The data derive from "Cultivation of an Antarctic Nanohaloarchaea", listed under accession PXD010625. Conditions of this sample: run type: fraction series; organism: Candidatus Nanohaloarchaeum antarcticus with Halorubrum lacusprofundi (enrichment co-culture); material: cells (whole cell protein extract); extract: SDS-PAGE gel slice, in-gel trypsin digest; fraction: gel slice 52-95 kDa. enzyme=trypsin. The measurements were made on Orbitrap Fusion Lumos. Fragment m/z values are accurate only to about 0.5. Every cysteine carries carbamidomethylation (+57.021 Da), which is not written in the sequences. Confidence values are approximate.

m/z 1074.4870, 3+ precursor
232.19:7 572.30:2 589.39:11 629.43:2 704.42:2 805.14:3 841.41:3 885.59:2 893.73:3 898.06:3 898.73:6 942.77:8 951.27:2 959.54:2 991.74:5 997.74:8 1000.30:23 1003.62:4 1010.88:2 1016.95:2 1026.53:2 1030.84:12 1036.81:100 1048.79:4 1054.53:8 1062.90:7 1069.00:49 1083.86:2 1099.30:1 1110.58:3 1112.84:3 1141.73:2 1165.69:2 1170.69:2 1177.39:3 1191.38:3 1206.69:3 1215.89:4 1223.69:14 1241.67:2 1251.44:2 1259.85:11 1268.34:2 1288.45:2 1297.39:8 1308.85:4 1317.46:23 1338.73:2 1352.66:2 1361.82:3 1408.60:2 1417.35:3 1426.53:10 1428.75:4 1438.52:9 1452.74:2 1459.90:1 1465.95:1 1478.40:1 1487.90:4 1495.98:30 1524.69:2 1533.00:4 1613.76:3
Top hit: DVREEYTYNAGEGERNDLIGVHDQNDGR
ID confidence: 99%
Could also be: none close
Modifications: none
Monoisotopic mass: 3220.4406 Da
Explained intensity: 46%
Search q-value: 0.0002
Observed mass: 3220.439 Da
Order not fixed by the main ion series: D1-R3, G11-E12, G13-E14, I19-G20, Q24-N25, G27-R28
Fragment ions:
y2 232.19
y5-NH3 572.30
y5 589.39
b5 629.43
y6 704.42
y7 841.41
b15^2 885.59
b7 893.73
y16^2 898.06
b16^2 942.77
b26^3 or y9 997.74
b17^2 1000.30
y19^2 1026.53
y20^2 1083.86
y10 1110.58
b20^2 1141.73
b21^2 1191.38
y22^2 1215.89
y11 1223.69
b10 1241.67
b22^2 1259.85
y23^2 1297.39
b23^2 1317.46
y12 1338.73
y24^2 1361.82
y25-H2O^2 1417.35
y25^2 1426.53
b25^2 1438.52
y13 1452.74
b26^2 1495.98
b14 1613.76